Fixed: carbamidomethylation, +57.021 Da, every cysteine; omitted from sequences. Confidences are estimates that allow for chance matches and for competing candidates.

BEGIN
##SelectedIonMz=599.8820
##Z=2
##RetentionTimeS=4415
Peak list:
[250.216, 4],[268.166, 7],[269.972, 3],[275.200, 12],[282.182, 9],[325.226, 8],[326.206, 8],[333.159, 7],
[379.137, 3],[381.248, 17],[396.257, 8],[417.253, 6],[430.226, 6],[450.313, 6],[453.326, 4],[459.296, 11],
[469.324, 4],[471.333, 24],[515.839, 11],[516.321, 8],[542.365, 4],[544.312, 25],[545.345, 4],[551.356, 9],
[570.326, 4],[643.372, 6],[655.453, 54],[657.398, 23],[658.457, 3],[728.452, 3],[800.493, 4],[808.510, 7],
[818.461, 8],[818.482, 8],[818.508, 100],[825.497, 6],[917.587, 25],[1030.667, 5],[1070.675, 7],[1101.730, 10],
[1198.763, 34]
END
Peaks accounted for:
268.166,int. APV
282.182,b3
325.226,int. PVK
381.248,b4
459.296,y8++
471.333,y4
515.839,y9++
516.321,a5
542.365,y5
544.312,b5
551.356,y10++
655.453,y6
657.398,b6
818.508,y7
825.497,b8
917.587,y8
1030.667,y9
1198.763,prec
Plausible peptides:
1. PALVYIAPVKK	confident
Chemical formula: C59H99N13O13
Calculated mass: 1197.7485 Da
Error: +0.8 ppm
Explained intensity: 74%
Bonds covered: 8 of 10
Species: Flavobacterium johnsoniae
Peptide ends: one end was not made by the enzyme
Order not fixed by the main ion series: V9-K11

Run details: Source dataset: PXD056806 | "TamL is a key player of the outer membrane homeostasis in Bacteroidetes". Organism: Flavobacterium johnsoniae. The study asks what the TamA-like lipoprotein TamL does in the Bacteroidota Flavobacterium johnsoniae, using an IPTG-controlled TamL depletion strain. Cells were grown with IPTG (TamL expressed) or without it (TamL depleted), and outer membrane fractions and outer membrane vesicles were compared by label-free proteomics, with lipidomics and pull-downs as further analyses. Sample details: medium: CYE medium. The proteins were cleaved with trypsin. Analysis was carried out on timsTOF Pro.